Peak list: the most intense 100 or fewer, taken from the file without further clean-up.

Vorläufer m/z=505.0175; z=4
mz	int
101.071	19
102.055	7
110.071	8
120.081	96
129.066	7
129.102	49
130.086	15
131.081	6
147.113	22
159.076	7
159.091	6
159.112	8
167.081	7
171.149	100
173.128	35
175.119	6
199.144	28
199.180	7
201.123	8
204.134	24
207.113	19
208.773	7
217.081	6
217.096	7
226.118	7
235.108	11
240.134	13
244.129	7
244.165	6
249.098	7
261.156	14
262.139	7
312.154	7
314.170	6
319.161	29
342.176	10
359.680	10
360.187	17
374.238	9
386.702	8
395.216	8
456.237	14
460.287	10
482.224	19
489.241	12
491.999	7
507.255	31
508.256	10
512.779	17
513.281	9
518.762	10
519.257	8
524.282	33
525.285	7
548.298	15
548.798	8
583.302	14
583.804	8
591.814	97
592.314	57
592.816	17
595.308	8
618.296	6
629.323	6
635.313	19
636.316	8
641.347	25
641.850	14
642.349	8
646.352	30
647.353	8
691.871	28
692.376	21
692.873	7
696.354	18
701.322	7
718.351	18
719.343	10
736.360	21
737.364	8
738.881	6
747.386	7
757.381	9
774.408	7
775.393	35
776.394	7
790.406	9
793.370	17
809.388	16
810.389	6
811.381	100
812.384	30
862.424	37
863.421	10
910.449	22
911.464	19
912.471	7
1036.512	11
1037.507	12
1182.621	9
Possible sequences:
1) KGSSFQTVSALHREN[+0.9840]LNK, fairly confident, 90%
Modified residues: deamidation on N15
Molecular formula: C86H141N27O29
Explained intensity: 48%
Bond coverage: 12 of 17
Measured neutral mass: 2016.041 Da
Fragment annotation: 147.113 = y_1; 261.156 = y_2; 131.081 = y_2++; 374.238 = y_3; 774.408 = y_6; 911.464 = y_7; 456.237 = y_7++; 512.779 = y_8++; 548.298 = y_9++; 1182.621 = y_10; 591.814 = y_10++; 641.347 = y_11++; 691.871 = y_12++; 360.187 = b_4; 507.255 = b_5; 635.313 = b_6; 736.360 = b_7; 129.102 = y_1-H2O; 130.086 = y_1-NH3; 244.129 = y_2-NH3; 757.381 = y_6-NH3; 583.302 = y_10-NH3++; 747.386 = y_13-NH3++; 342.176 = b_4-H2O; 489.241 = b_5-H2O; 718.351 = b_7-H2O; 359.680 = b_7-H2O++; 101.071 = immonium Q; 102.055 = immonium E; 110.071 = immonium H; 120.081 = immonium F; 508.256 = b_5 13C; 513.281 = y_8++ 13C; 548.798 = y_9++ 13C; 583.804 = y_10-NH3++ 13C; 592.314 = y_10++ 13C; 592.816 = y_10++ 13C2; 636.316 = b_6 13C; 641.850 = y_11++ 13C; 642.349 = y_11++ 13C2; 692.376 = y_12++ 13C; 692.873 = y_12++ 13C2; 737.364 = b_7 13C; 912.471 = y_7 13C

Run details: The sample was taken from Homo sapiens. Recorded for this sample: material: right atrium biopsy; clinical group: mitral valve regurgitation; fraction: 1. Digestion enzyme: trypsin. Fragment spectra were generated by HCD and measured on Q Exactive.